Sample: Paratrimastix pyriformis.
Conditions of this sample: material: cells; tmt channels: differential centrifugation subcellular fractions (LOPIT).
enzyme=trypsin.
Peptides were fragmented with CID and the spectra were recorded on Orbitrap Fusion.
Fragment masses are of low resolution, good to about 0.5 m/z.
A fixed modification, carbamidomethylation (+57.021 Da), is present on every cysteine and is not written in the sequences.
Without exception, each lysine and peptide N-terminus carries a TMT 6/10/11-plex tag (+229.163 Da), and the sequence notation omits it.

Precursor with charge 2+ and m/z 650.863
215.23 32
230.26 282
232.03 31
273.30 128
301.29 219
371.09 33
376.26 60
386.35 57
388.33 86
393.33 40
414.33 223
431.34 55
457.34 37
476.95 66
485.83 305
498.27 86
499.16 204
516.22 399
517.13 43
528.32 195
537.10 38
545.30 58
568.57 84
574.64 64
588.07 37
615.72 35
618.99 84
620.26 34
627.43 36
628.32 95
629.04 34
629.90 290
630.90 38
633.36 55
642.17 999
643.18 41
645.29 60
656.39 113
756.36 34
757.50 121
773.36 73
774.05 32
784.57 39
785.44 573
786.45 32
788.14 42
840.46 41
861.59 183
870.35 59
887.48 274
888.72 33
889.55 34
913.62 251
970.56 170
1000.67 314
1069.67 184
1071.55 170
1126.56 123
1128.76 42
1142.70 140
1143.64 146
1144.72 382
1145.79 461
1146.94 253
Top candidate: ALNQEQGVGR (99%)
Modified residues: only the fixed ones
Molecular formula: C51[13C]4H94N17[15N]O18
Cleavages seen: 9 of 9
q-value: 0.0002
Residues whose order the peaks leave open: none
Peak labels:
215.23,y2-NH3
273.30,a1
301.29,b1
386.35,a2
388.33,y4
414.33,b2
516.22,y5
517.13,y5 iso1
528.32,b3
627.43,y6-H2O
628.32,y6-NH3
642.17,precursor-H2O++
645.29,y6
656.39,b4
756.36,y7-NH3
757.50,a5
773.36,y7
785.44,b5
786.45,b5 iso1
870.35,y8-NH3
887.48,y8
913.62,b6
970.56,b7
1000.67,y9
1069.67,b8
1126.56,b9